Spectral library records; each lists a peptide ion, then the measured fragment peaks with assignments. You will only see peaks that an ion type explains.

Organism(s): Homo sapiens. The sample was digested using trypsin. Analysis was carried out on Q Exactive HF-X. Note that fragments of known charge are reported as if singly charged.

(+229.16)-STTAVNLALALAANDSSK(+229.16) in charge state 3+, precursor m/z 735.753
230.1701	55% = intact tag
376.2757	35% = y(1)
463.3074	12% = y(2)
550.3397	27% = y(3)
590.3347	26% = b(4)
665.3669	11% = y(4)
689.4025	43% = b(5)
779.4100	17% = y(5)
803.4460	100% = b(6)
850.4469	23% = y(6)
916.5298	84% = b(7)
921.4836	20% = y(7)
987.5674	87% = b(8)
Conf.: 0.99

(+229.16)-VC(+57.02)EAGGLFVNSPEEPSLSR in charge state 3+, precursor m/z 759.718
120.0808	79% = imm. F
133.0430	10% = imm. C(cam)
175.1190	13% = y(1)
185.0921	7% = internal-SP
199.1077	7% = internal-PE-28
202.0822	8% = internal-NS
227.1026	11% = internal-PE
230.1701	46% = intact tag
356.1452	10% = internal-PEE
542.2930	8% = y(5)-17
559.3202	60% = y(5)
618.3118	17% = b(3)
688.3618	14% = y(6)
689.3510	20% = b(4)
746.3706	19% = b(5)
803.3923	100% = b(6)
817.4053	12% = y(7)
888.4813	22% = a(7)
914.4583	57% = y(8)
916.4763	76% = b(7)
1001.4901	16% = y(9)
1035.5511	7% = a(8)
1063.5450	33% = b(8)
1098.5081	11% = y(10)-17
1115.5326	26% = y(10)
Conf.: 0.99

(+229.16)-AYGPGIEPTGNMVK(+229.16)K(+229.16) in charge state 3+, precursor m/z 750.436
230.1699	20% = intact tag
273.2119	5% = a(1)
301.2069	11% = b(1)
376.2752	6% = y(1)
436.2753	3% = a(2)
464.2702	7% = b(2)
521.2917	7% = b(3)
675.3660	8% = b(5)
733.5330	5% = y(2)
832.6011	3% = y(3)
917.4924	10% = b(7)
963.6408	3% = y(4)
1077.6866	2% = y(5)
1134.7067	4% = y(6)
1235.7520	2% = y(7)
1332.8062	23% = y(8)
1443.8370	2% = y(9)-18
1461.8480	2% = y(9)
1462.8536	2% = y(9) iso1
1729.0070	5% = y(12)
1786.0284	4% = y(13)
1874.0216	2% = b(14)
1949.0894	3% = y(14)
2249.2932	100% = parent
Conf.: 0.99

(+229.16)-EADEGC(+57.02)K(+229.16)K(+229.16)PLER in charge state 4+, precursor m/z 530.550
158.0921	2% = y(1)-17
175.1188	15% = y(1)
230.1698	14% = intact tag
359.2121	3% = b(1)
514.2978	3% = y(4)
545.2763	10% = b(3)
1445.8647	6% = y(8)
1574.9091	16% = y(9)
1577.8907	3% = a(8)
1605.8855	8% = b(8)
1760.9684	6% = y(11)
1816.0262	3% = b(10)
1917.0717	3% = a(11)
1945.0605	8% = b(11)
2119.1768	100% = parent
Conf.: 0.99